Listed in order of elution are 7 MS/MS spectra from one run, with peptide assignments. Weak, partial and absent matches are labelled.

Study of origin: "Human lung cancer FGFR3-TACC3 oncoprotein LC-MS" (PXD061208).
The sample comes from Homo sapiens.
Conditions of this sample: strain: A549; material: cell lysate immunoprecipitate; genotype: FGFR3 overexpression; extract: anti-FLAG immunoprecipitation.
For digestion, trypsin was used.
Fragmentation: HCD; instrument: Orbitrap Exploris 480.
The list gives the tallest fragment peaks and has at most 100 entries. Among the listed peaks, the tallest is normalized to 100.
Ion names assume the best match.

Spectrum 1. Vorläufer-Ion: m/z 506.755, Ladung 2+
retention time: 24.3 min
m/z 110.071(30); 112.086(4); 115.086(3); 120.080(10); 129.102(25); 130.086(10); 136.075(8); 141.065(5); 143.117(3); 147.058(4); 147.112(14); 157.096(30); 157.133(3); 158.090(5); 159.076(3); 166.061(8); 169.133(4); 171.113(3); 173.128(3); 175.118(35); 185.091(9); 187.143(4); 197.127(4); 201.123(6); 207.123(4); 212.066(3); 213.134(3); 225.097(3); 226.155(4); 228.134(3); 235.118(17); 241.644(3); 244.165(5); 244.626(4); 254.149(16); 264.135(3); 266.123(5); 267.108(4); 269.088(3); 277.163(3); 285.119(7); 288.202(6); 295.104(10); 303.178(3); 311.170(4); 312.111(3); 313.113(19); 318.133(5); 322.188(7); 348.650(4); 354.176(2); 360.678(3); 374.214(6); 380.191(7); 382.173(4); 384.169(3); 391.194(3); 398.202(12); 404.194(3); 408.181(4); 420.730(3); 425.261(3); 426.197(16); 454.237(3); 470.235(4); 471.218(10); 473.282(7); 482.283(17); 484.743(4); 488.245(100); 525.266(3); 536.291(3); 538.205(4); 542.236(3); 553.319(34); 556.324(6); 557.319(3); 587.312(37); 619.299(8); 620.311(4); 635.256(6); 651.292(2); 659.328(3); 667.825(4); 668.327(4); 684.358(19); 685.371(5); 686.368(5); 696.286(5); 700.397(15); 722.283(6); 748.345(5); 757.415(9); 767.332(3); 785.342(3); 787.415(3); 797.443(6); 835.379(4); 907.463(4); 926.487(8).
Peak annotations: 175.12 (y1 +R), 391.19 (y3 +SE), 488.25 (y4 +P), 587.31 (y5 +V), 700.40 (y6 +L), 757.42 (y7 +G), 420.73 (y8^2+ +T[Dehydrated]), 313.11 (b4), 426.20 (b5 +L), 525.27 (b6 +V), 158.09 (y1-NH3), 470.24 (y4-H2O), 471.22 (y4-NH3), 295.10 (b4-H2O), 285.12 (a4), 398.20 (a5), 254.15 (internal T[Dehydrated]GL), 311.17 (internal GT[Dehydrated]GL), 112.09 (imm R-NH3)
ID: DGT[Dehydrated]GLVPSER
How sure: likely, 75%
Lower-ranked matches: D[Dehydrated]GTGLVPSER [unlikely, 15%]
Taxon: Homo sapiens

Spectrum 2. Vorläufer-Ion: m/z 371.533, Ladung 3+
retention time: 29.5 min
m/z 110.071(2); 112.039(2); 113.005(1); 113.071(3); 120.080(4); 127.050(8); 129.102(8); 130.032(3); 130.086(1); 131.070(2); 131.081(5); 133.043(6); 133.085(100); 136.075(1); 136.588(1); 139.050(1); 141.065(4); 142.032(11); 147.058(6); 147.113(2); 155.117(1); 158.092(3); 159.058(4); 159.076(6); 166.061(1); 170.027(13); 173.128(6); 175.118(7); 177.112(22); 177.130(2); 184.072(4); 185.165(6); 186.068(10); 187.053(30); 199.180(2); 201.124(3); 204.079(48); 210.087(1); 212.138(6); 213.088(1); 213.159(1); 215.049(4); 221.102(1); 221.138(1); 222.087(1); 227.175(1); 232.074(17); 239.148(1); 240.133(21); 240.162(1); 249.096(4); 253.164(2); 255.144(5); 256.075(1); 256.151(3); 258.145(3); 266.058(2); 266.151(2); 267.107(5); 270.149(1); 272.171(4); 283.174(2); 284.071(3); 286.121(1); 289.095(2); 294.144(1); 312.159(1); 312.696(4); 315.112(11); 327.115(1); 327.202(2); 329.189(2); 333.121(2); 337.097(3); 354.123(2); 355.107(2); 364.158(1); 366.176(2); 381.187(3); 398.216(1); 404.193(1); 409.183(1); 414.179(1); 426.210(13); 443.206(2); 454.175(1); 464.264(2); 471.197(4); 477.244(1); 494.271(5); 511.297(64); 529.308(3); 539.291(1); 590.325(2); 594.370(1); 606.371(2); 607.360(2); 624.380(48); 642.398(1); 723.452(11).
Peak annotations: none made
ID: no peptide assigned

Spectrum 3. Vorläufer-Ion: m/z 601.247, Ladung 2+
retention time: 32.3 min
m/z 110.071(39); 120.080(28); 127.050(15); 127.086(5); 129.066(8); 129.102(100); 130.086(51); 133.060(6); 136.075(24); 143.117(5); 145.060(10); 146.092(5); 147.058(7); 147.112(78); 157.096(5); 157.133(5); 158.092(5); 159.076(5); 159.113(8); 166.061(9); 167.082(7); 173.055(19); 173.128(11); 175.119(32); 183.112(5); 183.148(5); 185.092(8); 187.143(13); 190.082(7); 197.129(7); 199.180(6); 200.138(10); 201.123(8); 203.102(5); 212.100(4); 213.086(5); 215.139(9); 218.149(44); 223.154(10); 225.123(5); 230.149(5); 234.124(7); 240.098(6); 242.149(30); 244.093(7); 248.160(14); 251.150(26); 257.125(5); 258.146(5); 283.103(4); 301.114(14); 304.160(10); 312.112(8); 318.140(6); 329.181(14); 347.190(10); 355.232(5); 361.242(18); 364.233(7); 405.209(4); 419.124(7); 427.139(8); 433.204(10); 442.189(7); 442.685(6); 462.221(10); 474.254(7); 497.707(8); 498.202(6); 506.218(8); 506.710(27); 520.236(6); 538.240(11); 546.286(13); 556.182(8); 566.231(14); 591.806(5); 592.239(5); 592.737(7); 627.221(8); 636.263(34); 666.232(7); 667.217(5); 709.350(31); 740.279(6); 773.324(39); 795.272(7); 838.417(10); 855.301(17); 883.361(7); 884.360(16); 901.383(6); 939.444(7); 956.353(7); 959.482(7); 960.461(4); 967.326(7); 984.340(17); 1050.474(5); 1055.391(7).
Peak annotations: 147.11 (y1 +K), 218.15 (y2 +A), 347.19 (y3 +E), 462.22 (y4 +D), 636.26 (y5 +C[+71.0371]), 773.32 (y6 +H), 901.38 (y7 +Q), 173.06 (b2 +GD), 301.11 (b3 +Q), 566.23 (b5 +QH), 740.28 (b6 +C[+71.0371]), 855.30 (b7 +D), 984.34 (b8 +E), 1055.39 (b9 +A), 129.10 (y1-H2O), 130.09 (y1-NH3), 200.14 (y2-H2O), 201.12 (y2-NH3), 329.18 (y3-H2O), 883.36 (y7-H2O), 884.36 (y7-NH3), 442.19 (y7-H2O^2+), 442.69 (y7-NH3^2+), 506.22 (y8-H2O^2+), 506.71 (y8-NH3^2+), 283.10 (b3-H2O), 967.33 (b8-NH3), 145.06 (a2), 538.24 (a5), 956.35 (a8), 592.24 (precursor-H2O^2+), 592.74 (precursor-NH3^2+), 244.09 (internal DQ), 257.13 (internal QQ), 312.11 (internal HC[+71.0371]), 419.12 (internal C[+71.0371]DE), 427.14 (internal HC[+71.0371]D), 556.18 (internal HC[+71.0371]DE), 110.07 (imm H)
ID: GDQQHC[+71.0371]DEAK
How sure: probable, 90%
Taxon: Homo sapiens

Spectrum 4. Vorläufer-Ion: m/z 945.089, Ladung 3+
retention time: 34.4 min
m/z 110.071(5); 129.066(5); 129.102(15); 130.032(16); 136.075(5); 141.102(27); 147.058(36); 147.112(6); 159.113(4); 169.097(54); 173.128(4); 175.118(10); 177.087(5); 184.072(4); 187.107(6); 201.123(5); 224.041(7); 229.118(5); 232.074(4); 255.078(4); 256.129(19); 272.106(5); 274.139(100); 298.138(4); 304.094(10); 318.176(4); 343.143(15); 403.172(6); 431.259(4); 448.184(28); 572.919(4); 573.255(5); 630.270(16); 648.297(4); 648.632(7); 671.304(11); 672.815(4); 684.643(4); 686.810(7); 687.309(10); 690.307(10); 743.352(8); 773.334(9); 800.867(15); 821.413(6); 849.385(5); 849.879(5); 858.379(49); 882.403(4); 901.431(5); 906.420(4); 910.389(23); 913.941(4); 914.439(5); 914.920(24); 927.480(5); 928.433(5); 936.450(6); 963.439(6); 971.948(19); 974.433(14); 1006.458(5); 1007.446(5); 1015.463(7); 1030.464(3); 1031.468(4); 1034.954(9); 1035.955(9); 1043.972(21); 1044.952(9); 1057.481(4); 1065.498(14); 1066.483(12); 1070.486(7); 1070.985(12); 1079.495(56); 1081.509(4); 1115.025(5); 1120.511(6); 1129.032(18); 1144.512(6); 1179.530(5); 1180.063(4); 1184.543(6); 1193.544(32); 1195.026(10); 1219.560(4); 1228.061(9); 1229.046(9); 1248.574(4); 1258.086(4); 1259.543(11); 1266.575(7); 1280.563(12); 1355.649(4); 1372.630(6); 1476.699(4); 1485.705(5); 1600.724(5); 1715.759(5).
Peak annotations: 177.09 (y2 +AS), 274.14 (y3 +P), 448.18 (y4 +C[+71.0371]), 232.07 (b2 +GC[+71.0371]), 773.33 (b7), 910.39 (b8 +H), 1007.45 (b9 +P), 1144.51 (b10 +H), 1259.54 (b11 +D), 630.27 (b11^2+), 1372.63 (b12 +I), 686.81 (b12^2+), 1485.71 (b13 +I), 743.35 (b13^2+), 1600.72 (b14 +D), 800.87 (b14^2+), 1715.76 (b15 +D), 858.38 (b15^2+), 914.92 (b16^2+ +I), 971.95 (b17^2+ +N), 1015.46 (b18^2+ +S), 1043.97 (b19^2+ +G), 1079.50 (b20^2+ +A), 1129.03 (b21^2+ +V), 1193.54 (b22^2+ +E), 1280.56 (b23^2+ +C[+71.0371]), 256.13 (y3-H2O), 849.39 (b15-H2O^2+), 849.88 (b15-NH3^2+), 906.42 (b16-NH3^2+), 963.44 (b17-NH3^2+), 1006.46 (b18-H2O^2+), 1034.95 (b19-H2O^2+), 1070.49 (b20-H2O^2+), 1070.99 (b20-NH3^2+), 1120.51 (b21-NH3^2+), 1184.54 (b22-H2O^2+), 882.40 (a8), 129.07 (internal GA), 141.10 (internal PA-CO), 169.10 (internal PA), 201.12 (internal DI-CO), 229.12 (internal DI), 272.11 (internal C[+71.0371]P), 304.09 (internal EC[+71.0371]), 343.14 (internal C[+71.0371]PA), 110.07 (imm H), 687.31 (b12^2+ iso1)
ID: GC[+71.0371]NVDGRHPHDIIDDINSGAVEC[+71.0371]PAS
How sure: probable, 90%
Taxon: Homo sapiens

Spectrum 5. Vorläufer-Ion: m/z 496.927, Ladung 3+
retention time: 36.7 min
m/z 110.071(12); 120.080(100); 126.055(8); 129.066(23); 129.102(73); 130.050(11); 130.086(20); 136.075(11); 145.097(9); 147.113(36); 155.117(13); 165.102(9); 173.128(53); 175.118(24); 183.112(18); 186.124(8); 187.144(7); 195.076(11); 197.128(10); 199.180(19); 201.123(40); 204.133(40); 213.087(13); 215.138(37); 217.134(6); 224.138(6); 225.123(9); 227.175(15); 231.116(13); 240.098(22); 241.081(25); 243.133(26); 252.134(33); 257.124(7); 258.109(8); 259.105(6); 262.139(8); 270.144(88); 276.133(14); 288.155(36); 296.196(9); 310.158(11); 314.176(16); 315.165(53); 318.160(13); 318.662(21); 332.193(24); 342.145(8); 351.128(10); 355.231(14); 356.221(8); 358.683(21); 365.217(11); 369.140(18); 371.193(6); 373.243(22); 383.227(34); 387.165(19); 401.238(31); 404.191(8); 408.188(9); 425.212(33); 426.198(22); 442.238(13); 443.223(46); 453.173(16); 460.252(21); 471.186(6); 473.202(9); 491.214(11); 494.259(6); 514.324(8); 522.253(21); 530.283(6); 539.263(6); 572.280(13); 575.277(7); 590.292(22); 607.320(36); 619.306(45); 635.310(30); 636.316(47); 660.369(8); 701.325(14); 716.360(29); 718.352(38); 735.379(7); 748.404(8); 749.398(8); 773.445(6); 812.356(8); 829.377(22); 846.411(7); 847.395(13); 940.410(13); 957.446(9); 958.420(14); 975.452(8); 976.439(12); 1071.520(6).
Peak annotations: 147.11 (y1 +K), 204.13 (y2 +G), 332.19 (y3 +Q), 460.25 (y4 +Q), 607.32 (y5 +F), 735.38 (y6 +Q), 975.45 (y8 +E[Dehydrated]E), 201.12 (b2 +IS), 288.16 (b3 +S), 401.24 (b4 +L), 514.32 (b5 +L), 129.10 (y1-H2O), 130.09 (y1-NH3), 186.12 (y2-H2O), 315.17 (y3-NH3), 442.24 (y4-H2O), 443.22 (y4-NH3), 590.29 (y5-NH3), 718.35 (y6-NH3), 846.41 (y7-H2O), 847.40 (y7-NH3), 957.45 (y8-H2O), 958.42 (y8-NH3), 636.32 (y11-NH3^2+), 183.11 (b2-H2O), 270.14 (b3-H2O), 383.23 (b4-H2O), 173.13 (a2), 373.24 (a4), 197.13 (internal LE[Dehydrated]-CO), 199.18 (internal LL-CO), 213.09 (internal E[Dehydrated]E-CO), 225.12 (internal LE[Dehydrated]), 227.18 (internal LL), 240.10 (internal EQ-H2O), 241.08 (internal E[Dehydrated]E), 257.12 (internal QQ), 258.11 (internal EQ), 276.13 (internal QF), 351.13 (internal E[Dehydrated]EQ-H2O), 369.14 (internal E[Dehydrated]EQ), 404.19 (internal QFQ), 120.08 (imm F)
ID: ISSLLE[Dehydrated]EQFQQGK
How sure: possible, 50%
Lower-ranked matches: ISSLLEE[Dehydrated]QFQQGK [unlikely, 35%]
Taxon: Homo sapiens

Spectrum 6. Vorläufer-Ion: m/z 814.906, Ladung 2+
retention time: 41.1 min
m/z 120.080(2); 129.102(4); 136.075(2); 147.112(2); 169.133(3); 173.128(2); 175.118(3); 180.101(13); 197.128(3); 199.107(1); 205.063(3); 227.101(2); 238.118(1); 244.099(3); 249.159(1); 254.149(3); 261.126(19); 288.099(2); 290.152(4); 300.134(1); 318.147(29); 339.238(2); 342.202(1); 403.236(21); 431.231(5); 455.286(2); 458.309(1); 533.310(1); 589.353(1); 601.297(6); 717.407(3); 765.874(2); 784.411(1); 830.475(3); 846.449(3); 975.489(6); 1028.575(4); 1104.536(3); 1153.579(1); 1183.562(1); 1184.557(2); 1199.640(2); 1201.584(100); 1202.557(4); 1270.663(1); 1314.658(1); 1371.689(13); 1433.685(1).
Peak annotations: 147.11 (y1 +K), 533.31 (y4 +SWL), 830.48 (y7 +PSI), 1028.58 (y9 +PT), 1199.64 (y11 +GN), 1270.66 (y12 +A), 288.10 (b2 +C[+71.0371]P[+15.9949]), 129.10 (y1-H2O)
ID: C[+71.0371]P[+15.9949]AAGNPTPSISWLK
How sure: possible, 40%

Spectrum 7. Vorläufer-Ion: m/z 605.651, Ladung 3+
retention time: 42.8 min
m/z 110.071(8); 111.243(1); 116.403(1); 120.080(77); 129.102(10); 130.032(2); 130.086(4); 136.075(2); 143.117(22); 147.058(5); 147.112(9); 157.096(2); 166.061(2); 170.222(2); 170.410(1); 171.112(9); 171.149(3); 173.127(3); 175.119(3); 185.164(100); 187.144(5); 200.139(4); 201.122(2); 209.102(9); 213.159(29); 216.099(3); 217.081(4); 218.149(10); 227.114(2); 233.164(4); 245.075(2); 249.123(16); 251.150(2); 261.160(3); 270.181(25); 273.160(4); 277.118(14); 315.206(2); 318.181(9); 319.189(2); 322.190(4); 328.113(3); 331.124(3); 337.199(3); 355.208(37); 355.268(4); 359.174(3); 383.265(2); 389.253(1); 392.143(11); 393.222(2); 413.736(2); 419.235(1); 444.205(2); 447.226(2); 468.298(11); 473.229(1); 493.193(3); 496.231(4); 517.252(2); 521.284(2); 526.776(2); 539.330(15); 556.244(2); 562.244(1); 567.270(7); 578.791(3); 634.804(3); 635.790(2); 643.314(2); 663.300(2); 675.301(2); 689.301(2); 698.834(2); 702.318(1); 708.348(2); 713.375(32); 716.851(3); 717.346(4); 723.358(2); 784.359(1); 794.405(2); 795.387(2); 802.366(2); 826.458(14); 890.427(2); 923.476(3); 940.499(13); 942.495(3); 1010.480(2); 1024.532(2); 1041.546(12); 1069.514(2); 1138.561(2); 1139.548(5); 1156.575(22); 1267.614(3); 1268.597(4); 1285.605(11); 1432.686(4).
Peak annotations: 147.11 (y1 +K), 218.15 (y2 +A), 355.21 (y3 +H), 539.33 (y5 +AI), 713.38 (y6 +C[+71.0371]), 826.46 (y7 +L), 413.74 (y7^2+), 940.50 (y8 +N), 1041.55 (y9 +T), 1156.58 (y10 +D), 578.79 (y10^2+), 1285.61 (y11 +E), 643.31 (y11^2+), 1432.69 (y12 +F), 716.85 (y12^2+), 213.16 (b2 +LV), 270.18 (b3 +G), 383.27 (b4 +L), 129.10 (y1-H2O), 130.09 (y1-NH3), 200.14 (y2-H2O), 201.12 (y2-NH3), 337.20 (y3-H2O), 923.48 (y8-NH3), 1024.53 (y9-NH3), 1138.56 (y10-H2O), 1139.55 (y10-NH3), 1267.61 (y11-H2O), 1268.60 (y11-NH3), 634.80 (y11-NH3^2+), 185.16 (a2), 355.27 (a4), 143.12 (internal GL-CO), 157.10 (internal VG), 171.11 (internal GL), 209.10 (internal HA), 216.10 (internal TN), 217.08 (internal DT), 233.16 (internal LF-CO), 245.08 (internal ED), 249.12 (internal FE-CO), 251.15 (internal IH), 261.16 (internal LF), 277.12 (internal FE), 318.18 (internal GLF), 331.12 (internal DTN), 359.17 (internal LC[+71.0371]A), 392.14 (internal FED), 393.22 (internal AIHA), 444.21 (internal DTNL), 447.23 (internal GLFE), 493.19 (internal FEDT), 496.23 (internal C[+71.0371]AIH), 110.07 (imm H), 120.08 (imm F), 717.35 (y12^2+ iso1)
ID: LVGLFEDTNLC[+71.0371]AIHAK
How sure: probable, 90%